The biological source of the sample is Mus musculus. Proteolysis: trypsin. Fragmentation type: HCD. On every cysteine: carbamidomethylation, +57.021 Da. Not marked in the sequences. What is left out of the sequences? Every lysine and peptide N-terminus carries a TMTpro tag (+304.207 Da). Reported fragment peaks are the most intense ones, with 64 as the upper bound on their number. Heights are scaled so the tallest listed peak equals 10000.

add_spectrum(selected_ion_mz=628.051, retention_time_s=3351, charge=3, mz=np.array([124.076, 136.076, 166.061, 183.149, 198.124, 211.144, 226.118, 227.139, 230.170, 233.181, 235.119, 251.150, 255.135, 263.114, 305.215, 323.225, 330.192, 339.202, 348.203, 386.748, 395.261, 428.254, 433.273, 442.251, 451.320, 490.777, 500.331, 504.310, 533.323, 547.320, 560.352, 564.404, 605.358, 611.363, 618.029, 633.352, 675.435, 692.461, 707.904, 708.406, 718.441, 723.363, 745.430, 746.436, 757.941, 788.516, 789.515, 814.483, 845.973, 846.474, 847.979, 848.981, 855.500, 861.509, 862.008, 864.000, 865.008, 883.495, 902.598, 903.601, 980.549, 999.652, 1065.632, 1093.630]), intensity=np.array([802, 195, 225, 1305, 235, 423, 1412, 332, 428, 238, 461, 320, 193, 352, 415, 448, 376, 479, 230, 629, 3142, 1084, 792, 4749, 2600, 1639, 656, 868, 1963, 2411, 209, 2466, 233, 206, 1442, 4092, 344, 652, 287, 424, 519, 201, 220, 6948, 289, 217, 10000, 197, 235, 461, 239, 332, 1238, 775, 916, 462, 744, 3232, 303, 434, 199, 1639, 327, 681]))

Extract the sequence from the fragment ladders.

Precursor m/z 628.051, charge 3+, neutral mass 1881.131 Da.

The y ladder begins at 19.018 (water plus a proton) and is read from the C-terminus:
y1 451.320: +432.302 = K(+304.21)
y2 564.404: +113.084 = L/I
y3 692.461: +128.057 = Q
y4 789.515: +97.054 = P
y5 902.598: +113.083 = L/I
y6 999.652: +97.054 = P
Going from the last y ion to the whole peptide (MH+): 882.49 = residues left unassigned

We read the b series from the N-terminus, starting from a proton (1.007):
b1 433.273: +432.266 = Q with the terminal +304.21
b2 504.310: +71.037 = A
b3 633.352: +129.042 = E
b4 746.436: +113.084 = L/I
b5 883.495: +137.059 = H
b6 980.549: +97.054 = P
b7 1093.630: +113.081 = L/I

QAELHPLPQLK is the matched peptide, and its calculated mass is 1881.133 Da. Telling L from I takes more than these masses.

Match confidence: confident
Peak assignments:
451.320  y1+
564.404  y2+
692.461  y3+
789.515  y4+
395.261  y4++
902.598  y5+
999.652  y6+
500.331  y6++
433.273  b1+
504.310  b2+
633.352  b3+
746.436  b4+
883.495  b5+
442.251  b5++
980.549  b6+
490.777  b6++
1093.630  b7+
547.320  b7++
675.435  y3-NH3+
386.748  y4-NH3++
707.904  b10-NH3++
605.358  a3+
718.441  a4+
855.500  a5+
1065.632  a7+
183.149  PL-CO internal
198.124  PQ-CO internal
211.144  PL internal
226.118  PQ internal
235.119  HP internal
251.150  LH internal
339.202  LPQ internal
348.203  LHP internal
305.215  whole tag
708.406  b10-NH3++ iso1